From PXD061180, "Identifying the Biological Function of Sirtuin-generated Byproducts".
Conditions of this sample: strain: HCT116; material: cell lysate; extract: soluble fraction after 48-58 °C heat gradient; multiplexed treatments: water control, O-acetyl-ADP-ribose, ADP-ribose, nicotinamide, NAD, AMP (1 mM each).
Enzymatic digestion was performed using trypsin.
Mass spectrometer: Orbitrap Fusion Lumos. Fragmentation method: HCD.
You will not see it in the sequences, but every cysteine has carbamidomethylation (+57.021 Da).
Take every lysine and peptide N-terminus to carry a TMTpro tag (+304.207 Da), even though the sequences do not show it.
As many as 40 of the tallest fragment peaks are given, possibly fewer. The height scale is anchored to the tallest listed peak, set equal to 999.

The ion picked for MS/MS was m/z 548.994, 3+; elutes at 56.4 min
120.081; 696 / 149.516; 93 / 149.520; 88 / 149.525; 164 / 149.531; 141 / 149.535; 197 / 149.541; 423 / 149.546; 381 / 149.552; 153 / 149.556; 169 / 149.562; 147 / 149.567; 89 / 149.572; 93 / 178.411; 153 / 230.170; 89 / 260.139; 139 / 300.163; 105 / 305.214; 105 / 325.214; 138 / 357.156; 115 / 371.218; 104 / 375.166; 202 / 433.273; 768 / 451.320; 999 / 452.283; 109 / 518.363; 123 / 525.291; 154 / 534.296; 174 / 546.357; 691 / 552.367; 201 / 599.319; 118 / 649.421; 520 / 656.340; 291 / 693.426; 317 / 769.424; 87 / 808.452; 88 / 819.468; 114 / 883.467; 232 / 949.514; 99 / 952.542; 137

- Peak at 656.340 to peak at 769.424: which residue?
  Observed difference: 113.084. Matching residue: leucine or isoleucine (L/I). Residue mass: 113.084.

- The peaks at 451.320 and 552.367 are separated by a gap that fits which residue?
  They sit 101.047 apart, and that matches threonine (T) (residue mass 101.048).

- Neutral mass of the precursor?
  1643.960 Da, found by subtracting 1.00728 from the m/z and multiplying the difference by 3.

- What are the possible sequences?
  1) FM[Oxidation]GINIPTK, probability 99%

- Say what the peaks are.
    120.081 imm(F)
  305.214 cleaved tag
  325.214 y3^2
  451.320 y1
  452.283 b1
  552.367 y2
  599.319 b2
  649.421 y3
  656.340 b3
  769.424 b4
  819.468 b5-CH4SO
  883.467 b5

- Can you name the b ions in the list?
  b1, b2, b3, b4 and b5.

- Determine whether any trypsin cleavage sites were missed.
  Count: 0.

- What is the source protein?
  Amidophosphoribosyltransferase (PPAT, Q06203), residues 427 to 435.